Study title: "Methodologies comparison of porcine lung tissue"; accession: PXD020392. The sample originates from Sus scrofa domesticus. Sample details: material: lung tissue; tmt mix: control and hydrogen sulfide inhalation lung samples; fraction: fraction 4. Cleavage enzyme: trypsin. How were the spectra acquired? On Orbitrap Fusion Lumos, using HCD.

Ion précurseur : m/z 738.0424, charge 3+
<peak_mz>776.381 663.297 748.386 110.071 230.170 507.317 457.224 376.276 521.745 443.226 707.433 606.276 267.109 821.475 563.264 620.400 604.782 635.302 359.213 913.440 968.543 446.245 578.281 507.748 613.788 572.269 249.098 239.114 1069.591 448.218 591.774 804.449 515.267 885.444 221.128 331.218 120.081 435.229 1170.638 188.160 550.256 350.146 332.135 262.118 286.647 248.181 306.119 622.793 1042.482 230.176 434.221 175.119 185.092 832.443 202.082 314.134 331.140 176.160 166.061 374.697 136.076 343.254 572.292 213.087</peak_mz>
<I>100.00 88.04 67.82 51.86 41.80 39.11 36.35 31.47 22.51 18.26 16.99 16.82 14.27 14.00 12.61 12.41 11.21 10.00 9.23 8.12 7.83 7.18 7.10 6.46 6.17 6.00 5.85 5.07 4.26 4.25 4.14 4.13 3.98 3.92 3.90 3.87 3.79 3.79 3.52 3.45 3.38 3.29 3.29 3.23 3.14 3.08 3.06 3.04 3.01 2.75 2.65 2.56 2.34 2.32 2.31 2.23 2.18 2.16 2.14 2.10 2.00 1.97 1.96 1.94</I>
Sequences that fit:
1. (tmt)-ESC(cam)GIHETTFNSIMK(tmt) [99%]
PTMs: a TMT 6/10/11-plex tag on the N-terminus, carbamidomethylation on C3 and a TMT 6/10/11-plex tag on K15
Theoretical neutral mass: 2211.1070 Da
Precursor mass error: -0.7 ppm
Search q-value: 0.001
Peptide ends: one end was not made by the enzyme
Fragment annotation:
776.38: b5
663.30: b4
748.39: a5
110.07: imm. H
230.17: whole tag
507.32: y2
457.22: b6(2+)
376.28: y1
521.75: b7(2+)
707.43: y4
606.28: b3
267.11: HE internal
821.48: y5
563.26: b8-H2O(2+)
620.40: y3
635.30: a4
359.21: b1
913.44: b6
968.54: y6
446.25: b2
578.28: a3
613.79: b9-H2O(2+)
572.27: b8(2+)
249.10: HE-H2O internal
239.11: HE-CO internal
1069.59: y7
448.22: b6-H2O(2+)
804.45: y5-NH3
885.44: a6
331.22: a1
120.08: imm. F
1170.64: y8
262.12: FN internal
622.79: b9(2+)
1042.48: b7
202.08: NS internal